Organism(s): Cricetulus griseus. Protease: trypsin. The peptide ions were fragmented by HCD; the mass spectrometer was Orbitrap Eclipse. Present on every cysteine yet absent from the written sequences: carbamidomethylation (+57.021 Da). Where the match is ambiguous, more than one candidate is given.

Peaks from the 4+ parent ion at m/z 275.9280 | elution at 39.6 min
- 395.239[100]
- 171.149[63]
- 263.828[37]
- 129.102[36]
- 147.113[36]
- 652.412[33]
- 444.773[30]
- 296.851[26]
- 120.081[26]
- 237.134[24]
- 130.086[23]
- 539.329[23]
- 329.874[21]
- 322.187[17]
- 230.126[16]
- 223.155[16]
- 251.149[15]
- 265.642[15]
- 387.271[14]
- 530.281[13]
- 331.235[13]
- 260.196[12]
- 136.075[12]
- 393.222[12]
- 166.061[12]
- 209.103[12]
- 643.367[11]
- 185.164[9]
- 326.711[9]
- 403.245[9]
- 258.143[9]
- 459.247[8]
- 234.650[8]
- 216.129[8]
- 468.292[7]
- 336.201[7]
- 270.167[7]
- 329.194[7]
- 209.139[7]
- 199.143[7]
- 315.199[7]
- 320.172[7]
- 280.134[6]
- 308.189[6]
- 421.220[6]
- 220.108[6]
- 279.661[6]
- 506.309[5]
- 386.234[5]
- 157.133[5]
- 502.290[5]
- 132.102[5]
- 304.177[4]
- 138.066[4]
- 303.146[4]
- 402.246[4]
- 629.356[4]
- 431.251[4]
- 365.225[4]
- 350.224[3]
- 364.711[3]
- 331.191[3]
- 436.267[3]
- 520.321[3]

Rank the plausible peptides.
{"IVVHLAHALK": "near certain, 99%"}

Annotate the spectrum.
129.102 = y1-H2O, 130.086 = y1-NH3, 147.113 = y1, 171.149 = int VV-CO, 185.164 = a2, 199.143 = int VV, 209.103 = int AH, 209.139 = int VH-CO, 223.155 = int HL-CO, 234.650 = y4(2+), 237.134 = int VH, 251.149 = int HL, 260.196 = y2, 263.828 = y7(3+), 270.167 = y5(2+), 296.851 = y8(3+), 322.187 = int HLA, 326.711 = y6(2+), 329.874 = y9(3+), 331.235 = y3, 336.201 = int VVH, 393.222 = int LAHA, 395.239 = y7(2+), 444.773 = y8(2+), 459.247 = int HLAH, 468.292 = y4, 539.329 = y5, 652.412 = y6

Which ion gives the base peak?
You are looking at y7(2+) at m/z 395.239, which corresponds to the last 7 residues (HLAHALK), charge 2+.

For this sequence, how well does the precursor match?
With a calculated m/z of 275.9289, the error comes to -3.4 ppm.

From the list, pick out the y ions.
y1, y2, y3, y4, y5, y6, y7, y8 and y9.

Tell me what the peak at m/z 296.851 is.
The ion at m/z 296.851 is y8(3+), corresponding to the last 8 residues (VHLAHALK), charge 3+.